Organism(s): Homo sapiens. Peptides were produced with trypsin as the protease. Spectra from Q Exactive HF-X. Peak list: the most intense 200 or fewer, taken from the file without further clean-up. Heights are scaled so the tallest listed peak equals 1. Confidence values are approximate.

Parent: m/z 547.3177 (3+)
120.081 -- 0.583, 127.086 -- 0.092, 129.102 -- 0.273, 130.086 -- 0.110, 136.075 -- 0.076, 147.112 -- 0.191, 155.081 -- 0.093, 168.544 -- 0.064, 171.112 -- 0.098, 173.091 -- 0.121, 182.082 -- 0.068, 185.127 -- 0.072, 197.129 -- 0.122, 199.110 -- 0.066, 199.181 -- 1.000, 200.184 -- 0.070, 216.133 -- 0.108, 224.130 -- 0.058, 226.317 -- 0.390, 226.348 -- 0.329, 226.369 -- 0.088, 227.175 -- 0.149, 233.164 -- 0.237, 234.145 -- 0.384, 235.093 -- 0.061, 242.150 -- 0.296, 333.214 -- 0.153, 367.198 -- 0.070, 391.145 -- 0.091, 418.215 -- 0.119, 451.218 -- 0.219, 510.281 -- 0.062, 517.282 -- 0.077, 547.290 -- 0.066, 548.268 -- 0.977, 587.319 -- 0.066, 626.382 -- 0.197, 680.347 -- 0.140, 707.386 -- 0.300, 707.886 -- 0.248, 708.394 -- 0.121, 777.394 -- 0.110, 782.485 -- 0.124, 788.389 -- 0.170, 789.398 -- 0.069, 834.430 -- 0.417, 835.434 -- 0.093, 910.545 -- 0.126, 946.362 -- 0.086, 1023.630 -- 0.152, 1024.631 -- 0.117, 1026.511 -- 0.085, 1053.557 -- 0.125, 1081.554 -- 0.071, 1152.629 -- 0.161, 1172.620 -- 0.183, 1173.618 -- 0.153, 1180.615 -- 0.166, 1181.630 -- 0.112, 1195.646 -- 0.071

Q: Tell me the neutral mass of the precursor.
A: Multiplying (m/z − 1.00728) by 3 gives a neutral mass of 1638.931 Da.

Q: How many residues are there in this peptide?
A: The peptide has 15 residues.

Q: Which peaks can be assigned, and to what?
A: 129.10 is y1-H2O, 130.09 is y1-NH3, 147.11 is y1, 199.18 is a2, 200.18 is a2 M+1, 216.13 is y2-H2O, 227.18 is b2, 234.15 is y2, 242.15 is LGA internal, 333.21 is y3, 391.15 is C(+45.99)LQ internal, 626.38 is y6, 707.39 is y13²⁺, 707.89 is y13²⁺ M+1, 708.39 is y13²⁺ M+2, 782.49 is y7, 910.55 is y8, 1023.63 is y9, 1024.63 is y9 M+1, 1172.62 is y10, 1173.62 is y10 M+1

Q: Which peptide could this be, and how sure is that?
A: LLGALC(+45.99)LQRPPVVSK
Conf.: 99%
Alternative assignments: none close

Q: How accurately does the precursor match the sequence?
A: Compared with the calculated m/z (547.3177), the error amounts to 0.0 ppm.

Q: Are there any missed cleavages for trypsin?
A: Missed sites: 0.

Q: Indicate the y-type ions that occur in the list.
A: y1, y2, y3, y6, y7, y8, y9, y10 and y13.

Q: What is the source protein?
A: Large ribosomal subunit protein mL46 (MRPL46, Q9H2W6), residues 47 to 61.